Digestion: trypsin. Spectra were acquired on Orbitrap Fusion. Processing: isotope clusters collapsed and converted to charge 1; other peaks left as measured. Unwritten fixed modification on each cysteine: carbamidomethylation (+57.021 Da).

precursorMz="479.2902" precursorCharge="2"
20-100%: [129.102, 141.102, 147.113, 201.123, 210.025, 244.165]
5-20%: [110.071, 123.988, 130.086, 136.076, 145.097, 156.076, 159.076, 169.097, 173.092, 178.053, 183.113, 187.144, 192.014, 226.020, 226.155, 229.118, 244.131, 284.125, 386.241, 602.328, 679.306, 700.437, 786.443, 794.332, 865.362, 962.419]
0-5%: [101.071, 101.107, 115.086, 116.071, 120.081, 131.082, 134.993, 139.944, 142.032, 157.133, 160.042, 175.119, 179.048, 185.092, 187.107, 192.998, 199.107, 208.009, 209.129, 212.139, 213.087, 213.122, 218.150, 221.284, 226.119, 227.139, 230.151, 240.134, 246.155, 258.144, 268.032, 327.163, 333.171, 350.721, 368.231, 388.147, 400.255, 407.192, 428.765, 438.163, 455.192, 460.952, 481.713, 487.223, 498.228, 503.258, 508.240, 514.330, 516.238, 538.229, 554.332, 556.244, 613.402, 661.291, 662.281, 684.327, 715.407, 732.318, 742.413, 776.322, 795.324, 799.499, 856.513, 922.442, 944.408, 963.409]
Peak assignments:
y1 +K: 147.11
y2 +A: 218.15
y4 +PA: 386.24
y5 +K: 514.33
y6 +V: 613.40
y7 +S: 700.44
y7++: 350.72
y8 +V: 799.50
y8++: 400.26
y9++ +G: 428.77
b2 +TG: 159.08
b3 +V: 258.14
y1-H2O: 129.10
y1-NH3: 130.09
y2-NH3: 201.12
y4-H2O: 368.23
b3-H2O: 240.13
b4-H2O: 327.16
b6-H2O: 554.33
a2: 131.08
a3: 230.15
imm K: 101.11
ID: TGVSVKPAAK
Chance of being right: 0.99
Mods: none
Elemental formula: C42H76N12O13
Precursor error: +0.4 ppm
Cleavages seen: 8 of 9
Termini: one end was not made by the enzyme